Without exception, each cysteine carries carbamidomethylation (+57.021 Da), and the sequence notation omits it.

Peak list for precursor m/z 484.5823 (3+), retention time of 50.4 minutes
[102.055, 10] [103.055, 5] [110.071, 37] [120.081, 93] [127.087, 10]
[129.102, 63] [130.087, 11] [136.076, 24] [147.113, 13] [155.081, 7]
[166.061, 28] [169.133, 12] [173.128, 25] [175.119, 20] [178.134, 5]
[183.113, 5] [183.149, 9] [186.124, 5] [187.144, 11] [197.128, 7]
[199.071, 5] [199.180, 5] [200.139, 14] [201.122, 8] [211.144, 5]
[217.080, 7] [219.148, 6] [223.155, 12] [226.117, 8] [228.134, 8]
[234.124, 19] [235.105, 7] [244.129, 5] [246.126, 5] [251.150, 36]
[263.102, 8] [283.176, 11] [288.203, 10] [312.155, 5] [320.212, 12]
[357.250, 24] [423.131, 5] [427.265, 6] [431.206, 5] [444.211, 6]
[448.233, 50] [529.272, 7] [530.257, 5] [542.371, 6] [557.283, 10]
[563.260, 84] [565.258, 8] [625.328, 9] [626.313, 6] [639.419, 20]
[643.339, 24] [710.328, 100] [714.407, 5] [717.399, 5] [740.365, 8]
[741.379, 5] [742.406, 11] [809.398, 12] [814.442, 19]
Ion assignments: Imm-E = 102.055, Imm-F = 120.081, int LS-CO = 173.128, y1 = 175.119, b2-NH3 = 183.113, int SE-H2O = 199.071, b2 = 200.139, int LS = 201.122, int SE = 217.080, int NL = 228.134, int FD-CO = 235.105, int FD = 263.102, y2 = 288.203, int FDC = 423.131, b4 = 427.265, y3-NH3 = 431.206, int NLSE = 444.211, y3 = 448.233, y4 = 563.260, b6-H2O = 625.328, b6-NH3 = 626.313, b6 = 643.339, y5 = 710.328, b7 = 742.406, y6 = 809.398
Best hit: AKNLSEVFDCIR, probability 99%
Monoisotopic mass: 1450.7238 Da
Precursor error: +0.8 ppm
Intensity explained: 52%
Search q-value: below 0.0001
Source protein: Kelch-like protein 41 (Klhl41, A2AUC9)
Protein's organism: Mus musculus
Measured neutral mass: 1450.725 Da
Order not shown by the fragments: A1-K2, N3-L4, S5-E6

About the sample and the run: Sample origin: Mus musculus. The protease used was trypsin. The mass spectrometer used was Q Exactive HF, with HCD as the fragmentation method.